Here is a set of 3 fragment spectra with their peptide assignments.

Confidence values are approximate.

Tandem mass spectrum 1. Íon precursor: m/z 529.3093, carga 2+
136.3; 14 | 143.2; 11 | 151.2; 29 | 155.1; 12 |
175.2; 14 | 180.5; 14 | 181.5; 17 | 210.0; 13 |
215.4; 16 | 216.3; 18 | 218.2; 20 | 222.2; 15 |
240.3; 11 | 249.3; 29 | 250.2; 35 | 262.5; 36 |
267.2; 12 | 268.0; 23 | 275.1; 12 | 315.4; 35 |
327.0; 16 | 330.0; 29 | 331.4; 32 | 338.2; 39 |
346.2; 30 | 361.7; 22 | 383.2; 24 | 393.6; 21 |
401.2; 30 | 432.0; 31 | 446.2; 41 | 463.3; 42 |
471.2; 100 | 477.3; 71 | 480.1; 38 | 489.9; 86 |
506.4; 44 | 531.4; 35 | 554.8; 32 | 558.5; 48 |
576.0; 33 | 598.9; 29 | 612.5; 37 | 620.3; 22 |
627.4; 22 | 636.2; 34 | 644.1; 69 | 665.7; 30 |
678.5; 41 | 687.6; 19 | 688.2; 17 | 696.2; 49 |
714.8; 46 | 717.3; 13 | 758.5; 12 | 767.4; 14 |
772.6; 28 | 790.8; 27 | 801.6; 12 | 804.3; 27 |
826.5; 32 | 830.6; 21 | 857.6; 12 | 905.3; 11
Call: VTVAEVQRR
Confidence in the match: 0.90
Chemical formula: C44H80N16O14 | Bonds covered: 7 of 8
Annotation:
175.2	y1
331.4	y2
480.1	y8(2+)
558.5	y4
687.6	y5
758.5	y6
857.6	y7

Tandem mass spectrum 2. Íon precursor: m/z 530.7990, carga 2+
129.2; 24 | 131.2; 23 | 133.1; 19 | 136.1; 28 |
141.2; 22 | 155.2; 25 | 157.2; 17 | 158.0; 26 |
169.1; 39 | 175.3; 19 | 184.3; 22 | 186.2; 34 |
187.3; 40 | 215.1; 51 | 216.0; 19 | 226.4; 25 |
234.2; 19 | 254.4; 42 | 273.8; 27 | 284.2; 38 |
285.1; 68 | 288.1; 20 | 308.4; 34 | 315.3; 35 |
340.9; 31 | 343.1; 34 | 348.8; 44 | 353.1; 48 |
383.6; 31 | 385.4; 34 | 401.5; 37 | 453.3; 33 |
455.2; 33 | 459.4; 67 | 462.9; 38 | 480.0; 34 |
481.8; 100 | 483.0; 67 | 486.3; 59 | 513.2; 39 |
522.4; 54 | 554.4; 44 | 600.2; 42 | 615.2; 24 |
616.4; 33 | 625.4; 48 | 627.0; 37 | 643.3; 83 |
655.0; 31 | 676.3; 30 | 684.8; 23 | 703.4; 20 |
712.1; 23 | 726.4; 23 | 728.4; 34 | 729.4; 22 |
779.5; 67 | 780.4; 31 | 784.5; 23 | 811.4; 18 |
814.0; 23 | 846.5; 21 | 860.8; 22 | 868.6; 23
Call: AGQQPPPPLR
Confidence in the match: 0.90
Chemical formula: C47H77N15O13 | Bonds covered: 4 of 9
Annotation:
129.2	b2
157.2	y1-H2O
158.0	y1-NH3
175.3	y1
288.1	y2
385.4	y3
676.3	y6 or b7

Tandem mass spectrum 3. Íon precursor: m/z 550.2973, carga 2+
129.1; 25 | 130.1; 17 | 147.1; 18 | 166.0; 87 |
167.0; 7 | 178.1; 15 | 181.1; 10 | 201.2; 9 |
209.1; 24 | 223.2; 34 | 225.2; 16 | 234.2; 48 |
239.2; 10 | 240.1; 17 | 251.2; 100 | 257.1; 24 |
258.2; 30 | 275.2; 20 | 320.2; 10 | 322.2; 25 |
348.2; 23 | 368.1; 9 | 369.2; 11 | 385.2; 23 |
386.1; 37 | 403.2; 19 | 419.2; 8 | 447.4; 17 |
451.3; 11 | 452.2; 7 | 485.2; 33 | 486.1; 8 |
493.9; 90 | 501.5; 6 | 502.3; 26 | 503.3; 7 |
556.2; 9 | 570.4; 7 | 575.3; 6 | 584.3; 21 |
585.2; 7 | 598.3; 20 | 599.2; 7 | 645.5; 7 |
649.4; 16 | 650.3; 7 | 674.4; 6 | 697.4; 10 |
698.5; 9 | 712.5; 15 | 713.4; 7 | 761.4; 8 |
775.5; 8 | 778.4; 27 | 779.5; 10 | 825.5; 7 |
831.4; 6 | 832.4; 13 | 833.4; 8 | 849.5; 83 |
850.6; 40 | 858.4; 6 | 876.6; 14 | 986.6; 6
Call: IHAEFVQQK
Confidence in the match: 0.99
Chemical formula: C50H78N14O14 | Bonds covered: 8 of 8
Annotation:
129.1	y1-H2O
147.1	y1
223.2	a2
251.2	b2
257.1	y2-H2O
258.2	y2-NH3
275.2	y2
322.2	b3
385.2	y3-H2O
403.2	y3
451.3	b4
493.9	y8(2+)
502.3	y4
503.3	y4 isotope
570.4	a5
598.3	b5
599.2	b5 isotope
649.4	y5
650.3	y5 isotope
697.4	b6
761.4	y6-NH3
778.4	y6
779.5	y6 isotope
825.5	b7
831.4	y7-H2O
832.4	y7-NH3
833.4	y7-NH3 isotope
849.5	y7
850.6	y7 isotope
986.6	y8

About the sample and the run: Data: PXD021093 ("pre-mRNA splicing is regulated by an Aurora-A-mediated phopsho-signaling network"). The sample was taken from Homo sapiens. Enzyme used for proteolysis: trypsin. Data acquired on Orbitrap Fusion. MS2 resolution: low (0.5 m/z tolerance).